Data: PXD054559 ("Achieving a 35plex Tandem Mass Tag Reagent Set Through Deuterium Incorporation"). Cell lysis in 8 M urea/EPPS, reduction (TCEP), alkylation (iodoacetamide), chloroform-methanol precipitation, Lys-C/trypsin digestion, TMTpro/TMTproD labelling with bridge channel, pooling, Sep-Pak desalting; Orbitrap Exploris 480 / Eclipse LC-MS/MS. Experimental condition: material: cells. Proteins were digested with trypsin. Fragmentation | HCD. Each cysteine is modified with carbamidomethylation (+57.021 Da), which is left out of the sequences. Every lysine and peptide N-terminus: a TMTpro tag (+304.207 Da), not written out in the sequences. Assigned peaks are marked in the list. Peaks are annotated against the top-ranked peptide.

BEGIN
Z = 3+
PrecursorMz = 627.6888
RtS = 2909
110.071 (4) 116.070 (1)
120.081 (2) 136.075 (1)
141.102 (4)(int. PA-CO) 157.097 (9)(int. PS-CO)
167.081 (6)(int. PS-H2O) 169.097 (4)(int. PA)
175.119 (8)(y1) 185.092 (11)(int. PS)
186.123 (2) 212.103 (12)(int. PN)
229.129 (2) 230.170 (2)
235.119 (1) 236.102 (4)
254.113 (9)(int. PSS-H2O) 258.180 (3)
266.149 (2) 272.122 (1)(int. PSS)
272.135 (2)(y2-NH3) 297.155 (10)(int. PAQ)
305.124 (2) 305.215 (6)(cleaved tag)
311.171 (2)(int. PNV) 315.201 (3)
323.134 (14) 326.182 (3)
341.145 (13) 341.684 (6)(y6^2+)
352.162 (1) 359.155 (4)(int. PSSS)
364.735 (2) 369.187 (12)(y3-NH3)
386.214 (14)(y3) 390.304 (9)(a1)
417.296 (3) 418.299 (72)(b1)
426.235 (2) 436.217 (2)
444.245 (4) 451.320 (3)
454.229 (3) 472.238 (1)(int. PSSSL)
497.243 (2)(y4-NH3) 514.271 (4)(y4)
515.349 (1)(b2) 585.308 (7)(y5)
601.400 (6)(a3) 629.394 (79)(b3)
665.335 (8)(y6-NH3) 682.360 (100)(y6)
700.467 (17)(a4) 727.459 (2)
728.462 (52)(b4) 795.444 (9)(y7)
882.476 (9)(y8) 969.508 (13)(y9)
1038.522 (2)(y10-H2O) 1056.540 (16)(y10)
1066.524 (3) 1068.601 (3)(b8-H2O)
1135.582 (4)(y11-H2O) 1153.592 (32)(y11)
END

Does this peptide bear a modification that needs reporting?
No.

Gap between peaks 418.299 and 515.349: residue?
The gap is 97.050, which matches proline (P), residue mass 97.053.

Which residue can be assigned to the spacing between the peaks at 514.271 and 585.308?
Gap: 71.037 | Match: alanine (A) | Residue mass: 71.037

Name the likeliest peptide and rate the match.
#1 LPNVPSSSLPAQPNR | 0.99